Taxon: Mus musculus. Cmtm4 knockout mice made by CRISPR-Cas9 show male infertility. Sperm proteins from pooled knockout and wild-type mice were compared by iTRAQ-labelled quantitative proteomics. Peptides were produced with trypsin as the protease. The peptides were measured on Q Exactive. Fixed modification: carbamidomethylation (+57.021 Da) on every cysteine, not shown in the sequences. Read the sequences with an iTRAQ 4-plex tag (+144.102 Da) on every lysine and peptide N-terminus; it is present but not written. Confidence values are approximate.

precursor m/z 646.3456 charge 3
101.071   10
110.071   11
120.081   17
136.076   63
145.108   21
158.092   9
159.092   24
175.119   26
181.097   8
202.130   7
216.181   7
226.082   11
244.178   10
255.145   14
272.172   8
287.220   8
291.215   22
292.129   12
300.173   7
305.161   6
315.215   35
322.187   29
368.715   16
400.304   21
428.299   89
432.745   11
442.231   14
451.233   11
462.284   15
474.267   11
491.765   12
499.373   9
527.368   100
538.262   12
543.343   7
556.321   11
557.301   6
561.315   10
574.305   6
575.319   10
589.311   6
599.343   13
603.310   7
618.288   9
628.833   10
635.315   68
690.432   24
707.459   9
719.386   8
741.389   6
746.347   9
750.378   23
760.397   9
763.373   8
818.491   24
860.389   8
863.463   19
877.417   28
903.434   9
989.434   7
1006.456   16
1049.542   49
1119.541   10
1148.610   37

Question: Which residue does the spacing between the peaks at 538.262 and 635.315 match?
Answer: With a residue mass of 97.053, proline (P) matches the gap of 97.053.

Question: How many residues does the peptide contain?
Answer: 15 residues in total.

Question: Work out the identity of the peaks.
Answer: 175.119 -> y1 +R, 322.187 -> y2 +F, 451.233 -> y3 +E, 538.262 -> y4 +S, 635.315 -> y5 +P, 763.373 -> y6 +Q, 877.417 -> y7 +N, 1006.456 -> y8 +E, 1119.541 -> y9 +L, 202.130 -> b1 +G, 315.215 -> b2 +L, 428.299 -> b3 +I, 527.368 -> b4 +V, 690.432 -> b5 +Y, 818.491 -> b6 +Q, 158.092 -> y1-NH3, 305.161 -> y2-NH3, 618.288 -> y5-NH3, 746.347 -> y6-NH3, 860.389 -> y7-NH3, 989.434 -> y8-NH3, 287.220 -> a2, 400.304 -> a3, 499.373 -> a4, 292.129 -> internal YQ, 101.071 -> immonium Q, 120.081 -> immonium F, 136.076 -> immonium Y, 145.108 -> intact tag

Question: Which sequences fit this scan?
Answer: GLIVYQLENQPSEFR - 0.99

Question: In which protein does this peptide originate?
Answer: mRNA export factor (Rae1, Q8C570), residues 191 to 205; it is shared, with other genes numbering 1.

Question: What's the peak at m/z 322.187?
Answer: Ion: y2. m/z: 322.187. Corresponds to the last 2 residues (FR), charge 1+.

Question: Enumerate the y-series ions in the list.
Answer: y1, y2, y3, y4, y5, y6, y7, y8 and y9.